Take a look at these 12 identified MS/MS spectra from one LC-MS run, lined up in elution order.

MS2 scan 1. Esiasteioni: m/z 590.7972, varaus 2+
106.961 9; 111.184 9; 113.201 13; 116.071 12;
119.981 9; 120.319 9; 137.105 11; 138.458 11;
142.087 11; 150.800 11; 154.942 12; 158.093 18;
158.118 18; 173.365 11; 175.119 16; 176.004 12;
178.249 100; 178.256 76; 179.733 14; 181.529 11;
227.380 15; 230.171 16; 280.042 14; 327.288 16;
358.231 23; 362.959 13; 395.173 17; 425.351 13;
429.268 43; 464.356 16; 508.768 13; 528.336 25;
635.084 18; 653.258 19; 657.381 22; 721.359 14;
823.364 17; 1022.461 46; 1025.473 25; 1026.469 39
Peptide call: (tmt)-QAVEEM(diox)GR
Chance of being right: 0.90
Mods: a TMT 6/10/11-plex tag on the N-terminus and dioxidation on M6
Monoisotopic mass: 1179.5757 Da
Error: +3.5 ppm
Bond coverage: 6 of 7
Source protein: LL-diaminopimelate aminotransferase (dapL, Q18T09)
Labelled peaks:
mz,ion
158.093,y1-NH3
175.119,y1
230.171,tag ion
358.231,b1
395.173,y3
429.268,b2
528.336,b3
653.258,y5
657.381,b4
823.364,y7

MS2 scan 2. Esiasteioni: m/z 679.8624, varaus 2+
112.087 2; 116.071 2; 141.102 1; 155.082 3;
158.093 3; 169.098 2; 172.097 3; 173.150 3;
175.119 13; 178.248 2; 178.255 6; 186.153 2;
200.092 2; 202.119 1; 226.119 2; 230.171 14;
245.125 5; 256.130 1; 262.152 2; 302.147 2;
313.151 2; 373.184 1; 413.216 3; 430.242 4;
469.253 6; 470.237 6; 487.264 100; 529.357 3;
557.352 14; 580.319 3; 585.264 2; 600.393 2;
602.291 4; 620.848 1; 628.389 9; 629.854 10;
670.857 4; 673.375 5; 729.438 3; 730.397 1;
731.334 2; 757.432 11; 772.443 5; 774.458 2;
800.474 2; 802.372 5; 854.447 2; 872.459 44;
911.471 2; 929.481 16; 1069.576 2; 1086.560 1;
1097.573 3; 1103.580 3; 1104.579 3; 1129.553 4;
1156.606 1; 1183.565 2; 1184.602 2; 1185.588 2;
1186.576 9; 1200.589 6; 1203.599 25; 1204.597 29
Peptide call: (tmt)-VK(succ)AEDGPASR
Chance of being right: 0.90
Mods: a TMT 6/10/11-plex tag on the N-terminus and succinylation on K2
Monoisotopic mass: 1357.7040 Da
Error: +4.6 ppm
Bond coverage: 7 of 9
Source protein: Carbon monoxide dehydrogenase (Dhaf_2798, B8FXA3)
Labelled peaks:
mz,ion
112.087,immonium R-NH3
141.102,internal-PA-CO
155.082,internal-GP
158.093,y1-NH3
169.098,internal-PA
175.119,y1
226.119,internal-GPA
230.171,tag ion
245.125,y2-NH3
256.130,internal-PAS
262.152,y2
313.151,internal-GPAS
413.216,y4-NH3
430.242,y4
469.253,y5-H2O
470.237,y5-NH3
487.264,y5
529.357,a2
557.352,b2
585.264,y6-NH3
600.393,a3
602.291,y6
628.389,b3
670.857,precursor-H2O^2
729.438,a4
731.334,y7
757.432,b4
802.372,y8
854.447,b5-H2O
872.459,b5
911.471,b6-H2O
929.481,b6
1069.576,a8
1097.573,b8
1156.606,a9
1184.602,b9

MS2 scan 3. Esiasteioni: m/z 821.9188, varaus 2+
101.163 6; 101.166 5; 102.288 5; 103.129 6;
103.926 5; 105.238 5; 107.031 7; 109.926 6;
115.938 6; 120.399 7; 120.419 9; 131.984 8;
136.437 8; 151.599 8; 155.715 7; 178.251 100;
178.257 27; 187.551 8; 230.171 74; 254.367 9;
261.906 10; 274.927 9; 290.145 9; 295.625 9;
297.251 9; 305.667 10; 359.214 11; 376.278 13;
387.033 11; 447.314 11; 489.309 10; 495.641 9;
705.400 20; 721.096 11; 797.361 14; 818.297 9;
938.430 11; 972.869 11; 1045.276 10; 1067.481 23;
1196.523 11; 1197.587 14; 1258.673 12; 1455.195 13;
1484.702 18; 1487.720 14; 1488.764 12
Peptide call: (tmt)-ESESM(diox)LEEAK(tmt)
Chance of being right: 0.85
Mods: a TMT 6/10/11-plex tag on the N-terminus, dioxidation on M5 and a TMT 6/10/11-plex tag on K10
Monoisotopic mass: 1641.8173 Da
Error: +3.5 ppm
Bond coverage: 6 of 9
Source protein: Ribonuclease J (rnj, B8FQY7)
Labelled peaks:
mz,ion
230.171,tag ion
359.214,b1
376.278,y1
447.314,y2
705.400,y4
938.430,b6
1067.481,b7
1196.523,b8
1197.587,y8

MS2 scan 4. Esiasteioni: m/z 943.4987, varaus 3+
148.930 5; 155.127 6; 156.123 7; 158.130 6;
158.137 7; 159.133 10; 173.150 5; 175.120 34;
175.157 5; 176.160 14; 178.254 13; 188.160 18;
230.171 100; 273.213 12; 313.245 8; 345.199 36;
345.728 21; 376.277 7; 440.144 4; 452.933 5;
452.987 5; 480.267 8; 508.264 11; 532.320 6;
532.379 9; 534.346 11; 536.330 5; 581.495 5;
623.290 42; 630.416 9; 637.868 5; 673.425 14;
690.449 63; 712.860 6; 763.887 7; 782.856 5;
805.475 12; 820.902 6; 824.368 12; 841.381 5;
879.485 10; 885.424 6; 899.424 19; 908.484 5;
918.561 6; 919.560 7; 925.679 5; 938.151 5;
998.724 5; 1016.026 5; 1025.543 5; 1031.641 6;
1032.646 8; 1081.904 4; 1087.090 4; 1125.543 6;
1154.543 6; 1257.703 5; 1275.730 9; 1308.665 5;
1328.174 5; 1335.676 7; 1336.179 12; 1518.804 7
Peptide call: (tmt)-DYDSNK(tmt)ENENELLDASK(tmt)R picked at isotope +1
Chance of being right: 0.95
Mods: a TMT 6/10/11-plex tag on the N-terminus, a TMT 6/10/11-plex tag on K6 and a TMT 6/10/11-plex tag on K17
Monoisotopic mass: 2826.4604 Da
Bond coverage: 12 of 17
Source protein: IMP dehydrogenase (Dhaf_3214, B8G1I1)
Labelled peaks:
mz,ion
175.120,y1
230.171,tag ion
345.199,b1
345.728,y4^2
480.267,a2
508.264,b2
532.379,y2
623.290,b3
637.868,y9^2
673.425,y4-NH3
690.449,y4
712.860,b8^2
805.475,y5
824.368,b5
918.561,y6
919.560,y6 13C
1031.641,y7
1032.646,y7 13C
1257.703,y9-NH3

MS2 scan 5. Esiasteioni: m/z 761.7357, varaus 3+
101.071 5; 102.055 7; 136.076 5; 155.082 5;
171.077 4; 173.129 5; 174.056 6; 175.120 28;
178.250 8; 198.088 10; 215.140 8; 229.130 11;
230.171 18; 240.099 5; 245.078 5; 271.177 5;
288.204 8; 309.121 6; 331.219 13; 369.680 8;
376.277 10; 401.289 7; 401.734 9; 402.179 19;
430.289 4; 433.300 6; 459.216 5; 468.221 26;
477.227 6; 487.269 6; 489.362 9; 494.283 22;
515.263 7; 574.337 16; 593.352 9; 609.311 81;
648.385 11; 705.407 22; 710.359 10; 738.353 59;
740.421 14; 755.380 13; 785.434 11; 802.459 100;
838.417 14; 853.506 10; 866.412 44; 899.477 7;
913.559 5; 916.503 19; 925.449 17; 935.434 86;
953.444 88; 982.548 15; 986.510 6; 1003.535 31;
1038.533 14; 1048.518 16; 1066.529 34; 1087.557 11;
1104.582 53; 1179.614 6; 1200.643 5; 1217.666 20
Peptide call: (tmt)-TYDEQSLITSNPGGW(kyn)LLR
Chance of being right: 0.90
Mods: a TMT 6/10/11-plex tag on the N-terminus and oxidation to kynurenine on W15
Monoisotopic mass: 2282.1746 Da
Error: +4.7 ppm
Bond coverage: 16 of 17
Source protein: Cephalosporin hydroxylase (Dhaf_4184, B8FTV0)
Labelled peaks:
mz,ion
101.071,immonium Q
102.055,immonium E
136.076,immonium Y
155.082,internal-PG
175.120,y1
215.140,internal-IT
230.171,tag ion
245.078,internal-DE
271.177,y2-NH3
288.204,y2
331.219,b1
401.289,y3
401.734,y7^2
402.179,internal-PGGW(kyn)
494.283,b2
515.263,internal-PGGW(kyn)L
574.337,y4-NH3
609.311,b3
648.385,y5
705.407,y6
710.359,a4
738.353,b4
785.434,y7-NH3
802.459,y7
838.417,a5
866.412,b5
899.477,y8-NH3
916.503,y8
925.449,a6
935.434,b6-H2O
953.444,b6
986.510,y9-NH3
1003.535,y9
1038.533,a7
1048.518,b7-H2O
1066.529,b7
1087.557,y10-NH3
1104.582,y10
1179.614,b8
1200.643,y11-NH3
1217.666,y11

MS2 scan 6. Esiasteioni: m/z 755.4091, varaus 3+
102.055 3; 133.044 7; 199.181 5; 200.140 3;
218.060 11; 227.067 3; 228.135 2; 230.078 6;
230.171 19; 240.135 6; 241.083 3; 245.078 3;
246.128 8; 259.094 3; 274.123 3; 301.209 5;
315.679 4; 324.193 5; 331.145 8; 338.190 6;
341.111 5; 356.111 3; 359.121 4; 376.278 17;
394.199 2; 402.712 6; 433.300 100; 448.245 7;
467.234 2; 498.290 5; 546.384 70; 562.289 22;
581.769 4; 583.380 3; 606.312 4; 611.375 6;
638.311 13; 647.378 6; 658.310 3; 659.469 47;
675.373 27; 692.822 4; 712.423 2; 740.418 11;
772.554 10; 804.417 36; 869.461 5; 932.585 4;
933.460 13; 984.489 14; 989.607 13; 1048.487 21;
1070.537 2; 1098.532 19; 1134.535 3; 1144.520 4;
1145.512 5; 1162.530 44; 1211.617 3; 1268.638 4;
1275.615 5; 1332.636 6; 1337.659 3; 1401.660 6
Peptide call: (tmt)-AM(ox)NLEEDNIGC(cam)IILGK(tmt)
Chance of being right: 0.99
Mods: a TMT 6/10/11-plex tag on the N-terminus, oxidation on M2, carbamidomethylation on C11 and a TMT 6/10/11-plex tag on K16
Monoisotopic mass: 2263.1958 Da
Error: +4.3 ppm
Bond coverage: 15 of 15
Source protein: ATP synthase subunit alpha (atpA, B8FZ36)
Cleavage: one end was not made by the enzyme
Labelled peaks:
mz,ion
102.055,immonium E
133.044,immonium C(cam)
200.140,internal-NL-CO
218.060,internal-GC(cam)
227.067,internal-ED-H2O
228.135,internal-NL
230.078,internal-DN
230.171,tag ion
241.083,internal-EE-H2O
245.078,internal-ED
246.128,internal-C(cam)I-CO
259.094,internal-EE
274.123,internal-C(cam)I
301.209,b1
331.145,internal-IGC(cam)
341.111,internal-EDN-H2O
359.121,internal-EDN
376.278,y1
433.300,y2
448.245,b2
498.290,b3-CH4SO
546.384,y3
562.289,b3
611.375,b4-CH4SO
647.378,a4
659.469,y4
675.373,b4
740.418,b5-CH4SO
772.554,y5
804.417,b5
869.461,b6-CH4SO
932.585,y6
933.460,b6
984.489,b7-CH4SO
989.607,y7
1048.487,b7
1098.532,b8-CH4SO
1134.535,a8
1144.520,b8-H2O
1145.512,b8-NH3
1162.530,b8
1211.617,b9-CH4SO
1268.638,b10-CH4SO
1275.615,b9
1332.636,b10

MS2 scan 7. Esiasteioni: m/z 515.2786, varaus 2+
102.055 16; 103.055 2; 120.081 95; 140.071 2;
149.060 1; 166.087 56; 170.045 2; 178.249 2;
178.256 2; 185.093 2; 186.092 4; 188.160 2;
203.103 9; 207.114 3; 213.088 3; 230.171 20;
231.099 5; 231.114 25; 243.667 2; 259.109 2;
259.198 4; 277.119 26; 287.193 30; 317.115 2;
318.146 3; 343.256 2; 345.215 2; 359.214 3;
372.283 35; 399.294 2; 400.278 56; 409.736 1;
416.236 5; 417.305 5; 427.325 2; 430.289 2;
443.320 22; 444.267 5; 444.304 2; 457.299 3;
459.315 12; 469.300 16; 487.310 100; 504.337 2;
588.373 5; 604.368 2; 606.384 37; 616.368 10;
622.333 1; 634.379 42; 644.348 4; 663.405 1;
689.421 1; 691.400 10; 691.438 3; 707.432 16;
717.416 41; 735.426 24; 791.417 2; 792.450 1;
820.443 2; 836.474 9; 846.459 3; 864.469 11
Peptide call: (tmt)-GISFTEF
Chance of being right: 0.99
Mods: a TMT 6/10/11-plex tag on the N-terminus
Monoisotopic mass: 1028.5382 Da
Error: +4.4 ppm
Bond coverage: 6 of 6
Source protein: Tyrosine--tRNA ligase (tyrS, B8G0N6)
Cleavage: one end was not made by the enzyme
Labelled peaks:
mz,ion
102.055,immonium E
120.081,immonium F
166.087,y1
203.103,internal-TE-CO
213.088,internal-TE-H2O
230.171,tag ion
231.099,internal-TE
259.198,a1
277.119,y2-H2O
287.193,b1
372.283,a2
400.278,b2
459.315,a3
469.300,b3-H2O
487.310,b3
606.384,a4
616.368,b4-H2O
634.379,b4
707.432,a5
717.416,b5-H2O
735.426,b5
836.474,a6
846.459,b6-H2O
864.469,b6

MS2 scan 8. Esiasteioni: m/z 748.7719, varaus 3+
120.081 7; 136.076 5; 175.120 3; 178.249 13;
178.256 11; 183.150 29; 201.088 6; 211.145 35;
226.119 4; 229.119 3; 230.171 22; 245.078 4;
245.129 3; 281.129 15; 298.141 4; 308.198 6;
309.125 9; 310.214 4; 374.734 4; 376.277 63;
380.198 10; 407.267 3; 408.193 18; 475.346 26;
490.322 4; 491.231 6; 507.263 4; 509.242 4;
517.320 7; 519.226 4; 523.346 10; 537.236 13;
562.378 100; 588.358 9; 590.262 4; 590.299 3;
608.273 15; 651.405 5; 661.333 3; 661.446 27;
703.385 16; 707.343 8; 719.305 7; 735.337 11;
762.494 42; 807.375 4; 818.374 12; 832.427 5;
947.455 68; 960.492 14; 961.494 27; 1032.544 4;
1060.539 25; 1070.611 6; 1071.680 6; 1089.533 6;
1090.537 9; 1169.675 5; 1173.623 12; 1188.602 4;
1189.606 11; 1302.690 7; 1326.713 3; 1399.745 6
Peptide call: (tmt)-SSLADEDLLPLLPQFK(tmt)
Chance of being right: 0.99
Mods: a TMT 6/10/11-plex tag on the N-terminus and a TMT 6/10/11-plex tag on K16
Monoisotopic mass: 2243.2819 Da
Error: +5.3 ppm
Bond coverage: 11 of 15
Source protein: Transcriptional regulator, Crp/Fnr family (Dhaf_3071, B8G033)
Cleavage: one end was not made by the enzyme
Labelled peaks:
mz,ion
120.081,immonium F
230.171,tag ion
374.734,y4^2
376.277,y1
517.320,b3
523.346,y2
588.358,b4
651.405,y3
703.385,b5
832.427,b6
947.455,b7
1032.544,a8
1060.539,b8
1071.680,y7
1173.623,b9

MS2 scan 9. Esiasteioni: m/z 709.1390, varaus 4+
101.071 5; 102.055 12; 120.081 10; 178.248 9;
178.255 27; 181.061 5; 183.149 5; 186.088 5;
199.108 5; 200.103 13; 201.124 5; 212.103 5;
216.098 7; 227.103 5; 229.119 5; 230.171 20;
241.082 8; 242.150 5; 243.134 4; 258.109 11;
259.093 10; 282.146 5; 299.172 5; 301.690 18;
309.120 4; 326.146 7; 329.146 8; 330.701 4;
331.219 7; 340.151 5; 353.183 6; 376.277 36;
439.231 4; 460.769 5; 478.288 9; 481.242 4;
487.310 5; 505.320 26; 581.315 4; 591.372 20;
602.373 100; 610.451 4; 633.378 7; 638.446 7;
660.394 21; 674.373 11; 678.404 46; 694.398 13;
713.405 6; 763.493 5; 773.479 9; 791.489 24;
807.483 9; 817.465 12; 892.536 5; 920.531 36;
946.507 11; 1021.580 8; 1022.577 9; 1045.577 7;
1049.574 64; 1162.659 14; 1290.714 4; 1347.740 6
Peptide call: (tmt)-TFLSIEEIQGLAQEVESQPEK(tmt)
Chance of being right: 0.99
Mods: a TMT 6/10/11-plex tag on the N-terminus and a TMT 6/10/11-plex tag on K21
Monoisotopic mass: 2832.5163 Da
Error: +3.8 ppm
Bond coverage: 16 of 20
Source protein: Tyrosine--tRNA ligase (tyrS, B8G0N6)
Cleavage: one end was not made by the enzyme
Labelled peaks:
mz,ion
101.071,immonium Q
102.055,immonium E
120.081,immonium F
186.088,internal-QG
199.108,internal-PE-CO
200.103,internal-AQ
201.124,internal-LS
216.098,internal-SQ
227.103,internal-PE
229.119,internal-EV
230.171,tag ion
241.082,internal-EE-H2O
242.150,internal-IQ
243.134,internal-IE
258.109,internal-QE
259.093,internal-EE
299.172,internal-IQG
301.690,y3^2
329.146,internal-AQE
331.219,b1
376.277,y1
478.288,b2
487.310,y2-H2O
505.320,y2
591.372,b3
602.373,y3
660.394,b4-H2O
678.404,b4
713.405,y4-NH3
763.493,a5
773.479,b5-H2O
791.489,b5
817.465,y5
892.536,a6
920.531,b6
946.507,y6
1021.580,a7
1022.577,a7 13C
1045.577,y7
1049.574,b7
1162.659,b8
1290.714,b9
1347.740,b10

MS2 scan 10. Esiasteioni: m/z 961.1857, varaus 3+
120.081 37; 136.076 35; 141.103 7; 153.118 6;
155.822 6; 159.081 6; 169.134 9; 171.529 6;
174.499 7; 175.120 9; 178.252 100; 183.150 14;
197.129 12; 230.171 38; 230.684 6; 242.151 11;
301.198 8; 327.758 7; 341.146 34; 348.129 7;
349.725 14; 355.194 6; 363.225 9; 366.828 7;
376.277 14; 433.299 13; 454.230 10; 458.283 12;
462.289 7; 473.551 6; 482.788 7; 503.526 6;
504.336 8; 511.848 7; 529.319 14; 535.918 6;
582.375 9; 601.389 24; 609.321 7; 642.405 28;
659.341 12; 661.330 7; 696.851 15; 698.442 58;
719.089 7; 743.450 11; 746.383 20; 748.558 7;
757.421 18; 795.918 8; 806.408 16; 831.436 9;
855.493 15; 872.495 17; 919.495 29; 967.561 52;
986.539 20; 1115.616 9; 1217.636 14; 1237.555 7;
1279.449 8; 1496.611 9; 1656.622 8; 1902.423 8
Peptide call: (tmt)-LDAITENFTFYQLQPIPVGTEVR picked at isotope +1
Chance of being right: 0.85
Mods: a TMT 6/10/11-plex tag on the N-terminus
Monoisotopic mass: 2879.5272 Da
Bond coverage: 9 of 22
Source protein: Putative signal transduction protein with CBS and DRTGG domains (Dhaf_2409, B8FTK3)
Labelled peaks:
mz,ion
120.081,immonium F
136.076,immonium Y
175.120,y1
230.171,tag ion
458.283,b2
529.319,b3
642.405,b4
743.450,b5
757.421,y7
872.495,b6
967.561,y9
986.539,b7
1217.636,b9-NH3

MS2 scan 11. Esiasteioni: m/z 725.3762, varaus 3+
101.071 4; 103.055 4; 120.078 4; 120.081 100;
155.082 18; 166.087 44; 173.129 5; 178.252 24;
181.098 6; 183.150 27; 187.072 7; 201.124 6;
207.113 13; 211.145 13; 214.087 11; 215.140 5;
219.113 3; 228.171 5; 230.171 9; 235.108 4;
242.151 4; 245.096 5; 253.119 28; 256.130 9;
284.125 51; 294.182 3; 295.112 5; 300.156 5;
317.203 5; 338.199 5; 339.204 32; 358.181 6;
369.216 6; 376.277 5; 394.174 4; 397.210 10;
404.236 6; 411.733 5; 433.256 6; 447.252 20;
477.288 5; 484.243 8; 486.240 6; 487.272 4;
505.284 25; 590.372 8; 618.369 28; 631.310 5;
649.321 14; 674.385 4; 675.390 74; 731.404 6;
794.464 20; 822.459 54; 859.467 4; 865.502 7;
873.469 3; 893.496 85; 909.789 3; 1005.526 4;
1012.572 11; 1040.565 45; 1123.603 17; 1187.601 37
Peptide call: (tmt)-SSTIGFAFM(ox)PLQPGELSF
Chance of being right: 0.99
Mods: a TMT 6/10/11-plex tag on the N-terminus and oxidation on M9
Monoisotopic mass: 2173.0968 Da
Error: +4.6 ppm
Bond coverage: 12 of 17
Source protein: S-layer domain protein (Dhaf_0491, B8FU09)
Cleavage: one end was not made by the enzyme
Labelled peaks:
mz,ion
101.071,immonium Q
120.081,immonium F
155.082,internal-PG
166.087,y1
173.129,internal-LS-CO
183.150,internal-PL-CO
187.072,internal-GE
201.124,internal-LS
211.145,internal-PL
215.140,internal-TI
219.113,internal-FA
230.171,tag ion
235.108,y2-H2O
242.151,internal-LQ
245.096,internal-M(ox)P
253.119,y2
284.125,internal-PGE
295.112,internal-FM(ox)
300.156,internal-GEL
317.203,b1
339.204,internal-PLQ
358.181,internal-M(ox)PL
397.210,internal-PGEL
404.236,b2
477.288,a3
484.243,internal-PGELS
486.240,internal-M(ox)PLQ
487.272,b3-H2O
505.284,b3
590.372,a4
618.369,b4
631.310,y6-H2O
649.321,y6
675.390,b5
794.464,a6
822.459,b6
865.502,a7
893.496,b7
1012.572,a8
1040.565,b8
1123.603,b9-CH4SO
1187.601,b9

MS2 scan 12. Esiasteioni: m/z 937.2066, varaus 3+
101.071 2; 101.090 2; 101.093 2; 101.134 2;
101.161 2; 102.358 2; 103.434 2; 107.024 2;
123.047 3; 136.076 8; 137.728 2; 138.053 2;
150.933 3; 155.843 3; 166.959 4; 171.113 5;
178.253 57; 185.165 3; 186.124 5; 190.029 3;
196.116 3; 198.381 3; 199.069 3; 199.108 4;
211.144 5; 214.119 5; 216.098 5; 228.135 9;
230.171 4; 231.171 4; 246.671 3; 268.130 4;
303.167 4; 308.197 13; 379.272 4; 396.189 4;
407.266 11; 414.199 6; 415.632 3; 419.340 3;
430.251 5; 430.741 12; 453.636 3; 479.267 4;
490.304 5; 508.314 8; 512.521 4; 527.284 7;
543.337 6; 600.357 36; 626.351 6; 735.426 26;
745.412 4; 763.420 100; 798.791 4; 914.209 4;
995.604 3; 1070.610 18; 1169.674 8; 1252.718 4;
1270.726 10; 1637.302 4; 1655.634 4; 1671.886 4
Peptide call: (tmt)-AELGYPPLVTPTSQIVGTQAVLNVL
Chance of being right: 0.90
Mods: a TMT 6/10/11-plex tag on the N-terminus
Monoisotopic mass: 2808.5840 Da
Error: +5.0 ppm
Bond coverage: 8 of 24
Source protein: Acetyl-CoA carboxylase, biotin carboxyl carrier protein (Dhaf_3508, B8FQ65)
Cleavage: one end was not made by the enzyme
Labelled peaks:
mz,ion
101.071,immonium Q
136.076,immonium Y
171.113,internal-LG
186.124,internal-NV-CO
199.108,internal-TP
211.144,internal-PL
214.119,internal-NV
216.098,internal-SQ
228.135,internal-LN
230.171,tag ion
231.171,y2
308.197,internal-PPL
407.266,internal-PPLV
414.199,internal-PTSQ
430.251,b2
508.314,internal-PPLVT
527.284,internal-PTSQI
543.337,b3
600.357,b4
626.351,internal-PTSQIV
735.426,a5
745.412,b5-H2O
763.420,b5
1070.610,b8
1169.674,b9
1252.718,b10-H2O
1270.726,b10

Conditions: Organism of origin: Desulfitobacterium hafniense DCB-2. The sample: strain: DCB-2; material: cells; extract: OFF-Gel peptide fraction; fraction: 01. Digestion was done with trypsin. Measured on Orbitrap Fusion Lumos (HCD).